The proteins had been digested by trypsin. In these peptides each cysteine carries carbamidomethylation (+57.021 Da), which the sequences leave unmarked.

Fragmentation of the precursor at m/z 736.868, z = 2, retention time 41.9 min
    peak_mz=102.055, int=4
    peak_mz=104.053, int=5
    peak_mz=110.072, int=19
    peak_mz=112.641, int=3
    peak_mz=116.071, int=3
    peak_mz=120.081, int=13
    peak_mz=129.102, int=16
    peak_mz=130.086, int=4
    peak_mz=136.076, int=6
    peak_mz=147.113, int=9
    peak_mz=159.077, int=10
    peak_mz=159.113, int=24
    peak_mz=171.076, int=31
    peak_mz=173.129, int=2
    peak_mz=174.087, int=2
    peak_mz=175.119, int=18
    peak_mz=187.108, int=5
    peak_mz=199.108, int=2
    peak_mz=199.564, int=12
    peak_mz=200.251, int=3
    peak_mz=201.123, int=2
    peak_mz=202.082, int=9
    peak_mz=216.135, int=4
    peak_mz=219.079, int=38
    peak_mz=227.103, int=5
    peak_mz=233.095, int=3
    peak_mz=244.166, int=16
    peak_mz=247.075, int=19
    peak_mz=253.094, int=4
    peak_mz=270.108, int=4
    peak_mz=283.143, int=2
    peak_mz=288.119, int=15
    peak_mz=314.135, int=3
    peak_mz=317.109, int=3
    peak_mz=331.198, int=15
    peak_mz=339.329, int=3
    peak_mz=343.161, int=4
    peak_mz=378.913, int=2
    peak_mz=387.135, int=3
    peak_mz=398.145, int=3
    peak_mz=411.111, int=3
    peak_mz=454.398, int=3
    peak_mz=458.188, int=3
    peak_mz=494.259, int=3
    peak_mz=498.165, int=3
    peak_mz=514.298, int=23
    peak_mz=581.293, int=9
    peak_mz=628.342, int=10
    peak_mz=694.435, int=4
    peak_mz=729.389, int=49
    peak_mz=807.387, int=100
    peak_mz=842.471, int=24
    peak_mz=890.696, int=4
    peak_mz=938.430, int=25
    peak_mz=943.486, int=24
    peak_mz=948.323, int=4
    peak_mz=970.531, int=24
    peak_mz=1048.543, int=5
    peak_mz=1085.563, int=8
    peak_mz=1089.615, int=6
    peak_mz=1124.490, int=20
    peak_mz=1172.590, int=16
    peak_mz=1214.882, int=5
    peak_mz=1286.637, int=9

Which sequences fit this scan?
  SVNSDQITNPLER 99%

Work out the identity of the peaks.
  102.055 Imm-E
  159.113 a2+
  175.119 y1+
  187.108 b2+
  283.143 b3-H2O+
  317.109 int NSD
  514.298 y4+
  628.342 y5+
  729.389 y6+
  842.471 y7+
  970.531 y8+
  1085.563 y9+
  1172.590 y10+
  1286.637 y11+

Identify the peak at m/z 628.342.
m/z 628.342 is due to y5+, that is, the last 5 residues (NPLER), charge 1+.